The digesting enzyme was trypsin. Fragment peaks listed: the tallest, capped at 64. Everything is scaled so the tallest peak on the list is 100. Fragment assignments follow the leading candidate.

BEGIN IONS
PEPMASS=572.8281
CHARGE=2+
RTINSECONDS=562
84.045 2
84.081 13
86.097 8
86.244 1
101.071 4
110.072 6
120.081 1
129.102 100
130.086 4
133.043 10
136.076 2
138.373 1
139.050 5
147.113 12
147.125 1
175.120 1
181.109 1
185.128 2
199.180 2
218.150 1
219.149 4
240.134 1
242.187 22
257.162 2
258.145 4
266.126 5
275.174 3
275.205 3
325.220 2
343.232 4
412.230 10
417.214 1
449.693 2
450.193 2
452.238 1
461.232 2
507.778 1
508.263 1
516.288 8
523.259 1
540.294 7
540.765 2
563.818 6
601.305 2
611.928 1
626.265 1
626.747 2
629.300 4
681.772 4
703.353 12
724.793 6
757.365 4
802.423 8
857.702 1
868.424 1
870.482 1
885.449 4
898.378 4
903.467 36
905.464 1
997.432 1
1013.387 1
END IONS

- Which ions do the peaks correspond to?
  147.113 [y1+], 275.174 [y2+], 412.230 [y3+], 540.294 [y4+], 703.353 [y5+], 802.423 [y6+], 903.467 [y7+], 452.238 [y7++], 516.288 [y8++], 242.187 [b2+], 343.232 [b3+], 870.482 [b7+], 129.102 [y1-H2O+], 130.086 [y1-NH3+], 257.162 [y2-H2O+], 258.145 [y2-NH3+], 523.259 [y4-NH3+], 885.449 [y7-H2O+], 507.778 [y8-NH3++], 325.220 [b3-H2O+], 563.818 [p-H2O++], 266.126 [int. QH], 84.045 [Imm-Q-NH3], 84.081 [Imm-K-NH3], 86.097 [Imm-L/I], 101.071 [Imm-Q], 110.072 [Imm-H], 136.076 [Imm-Y]

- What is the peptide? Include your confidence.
  1. LKTVYQHQK - 0.99

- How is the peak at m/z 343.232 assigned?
  The peak at m/z 343.232 is b3+: the first 3 residues (LKT), charge 1+.

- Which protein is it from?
  Alpha-S2-casein (CSN1S2, P02663, Bos taurus), residues 195 to 203.